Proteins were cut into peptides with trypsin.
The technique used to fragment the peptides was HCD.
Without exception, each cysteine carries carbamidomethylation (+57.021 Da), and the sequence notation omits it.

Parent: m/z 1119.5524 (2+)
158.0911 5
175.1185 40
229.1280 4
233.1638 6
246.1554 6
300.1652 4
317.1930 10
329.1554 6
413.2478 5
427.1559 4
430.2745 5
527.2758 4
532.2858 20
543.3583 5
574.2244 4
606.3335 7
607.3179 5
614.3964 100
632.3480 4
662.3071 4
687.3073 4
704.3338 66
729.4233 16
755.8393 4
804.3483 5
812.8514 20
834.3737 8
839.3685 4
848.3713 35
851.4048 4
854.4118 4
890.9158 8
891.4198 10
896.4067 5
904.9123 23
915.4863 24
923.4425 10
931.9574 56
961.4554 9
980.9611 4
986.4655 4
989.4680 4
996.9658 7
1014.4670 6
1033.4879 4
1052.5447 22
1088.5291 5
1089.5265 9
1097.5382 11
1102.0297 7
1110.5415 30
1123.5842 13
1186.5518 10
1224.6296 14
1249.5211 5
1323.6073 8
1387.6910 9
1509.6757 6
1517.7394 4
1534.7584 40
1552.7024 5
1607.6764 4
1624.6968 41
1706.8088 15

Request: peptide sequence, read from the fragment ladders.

A neutral mass of 2237.090 Da follows from the precursor at m/z 1119.5524 with charge 2+.

Stepping through the y ions from the C-terminus, beginning from water plus a proton (19.018):
y1 175.1185: +156.1007 = R
y2 246.1554: +71.0369 = A
y3 317.1930: +71.0376 = A
y4 430.2745: +113.0815 = L/I
y5 543.3583: +113.0838 = L/I
y6 614.3964: +71.0381 = A
y7 729.4233: +115.0269 = D
y ion 915.4863: +186.0630 = possibly W, or A + D, or E + G (order not shown)
y ion 1052.5447: +137.0584 = H
y ion 1123.5842: +71.0395 = A
y ion 1224.6296: +101.0454 = T
y ion 1387.6910: +163.0614 = Y
y ion 1534.7584: +147.0674 = F
y ion 1706.8088: +172.0504 = possibly D + G (order not shown)
How far from the last y ion to MH+? 531.29 = a stretch that the mass alone does not identify

We read the b series from the N-terminus, starting from a proton (1.007):
b ion 532.2858: +531.2785 = a stretch that the mass alone does not identify
b ion 704.3338: +172.0480 = possibly D + G (order not shown)
b ion 851.4048: +147.0710 = F
b ion 1014.4670: +163.0622 = Y
b ion 1186.5518: +172.0848 = possibly A + T (order not shown)
b ion 1323.6073: +137.0555 = H
b ion 1509.6757: +186.0684 = possibly W, or A + D, or E + G (order not shown)
b ion 1624.6968: +115.0211 = D

So far the sequence reads [gap 531.2785][gap 172.0480]FYTAH[gap 186.0684]DALLAAR, with masses in place of the unread parts. Leu and Ile weigh the same, so both are written L.

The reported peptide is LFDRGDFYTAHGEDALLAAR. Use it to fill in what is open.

LFDR weighs 531.281, for the gap of 531.2785.
GD weighs 172.048, for the gap of 172.0480.
GE weighs 186.064, for the gap of 186.0684.
Its calculated mass is 2237.087 Da, and the precursor gives 2237.090.

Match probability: 0.99
Matched peaks: y1 (175.1185), y2 (246.1554), y3 (317.1930), y4 (430.2745), y5 (543.3583), y6 (614.3964), y7 (729.4233), y9 (915.4863), y10 (1052.5447), y11 (1123.5842), y12 (1224.6296), y13 (1387.6910), y14 (1534.7584), y16 (1706.8088), y17 2+ (931.9574), y18 2+ (989.4680), b4 (532.2858), b6 (704.3338), b7 (851.4048), b8 (1014.4670), b10 (1186.5518), b11 (1323.6073), b11 2+ (662.3071), b13 (1509.6757), b14 (1624.6968), b14 2+ (812.8514), b15 2+ (848.3713), b16 2+ (904.9123), b17 2+ (961.4554), b18 2+ (996.9658), y1-NH3 (158.0911), y2-NH3 (229.1280), y3-NH3 (300.1652), y4-NH3 (413.2478), y14-NH3 (1517.7394), y17-NH3 2+ (923.4425), y18-NH3 2+ (980.9611), b6-NH3 (687.3073), b7-NH3 (834.3737), b14-NH3 (1607.6764), b15-H2O 2+ (839.3685), b16-NH3 2+ (896.4067), a2 (233.1638), a8 (986.4655), precursor-H2O 2+ (1110.5415), int. DRG (329.1554)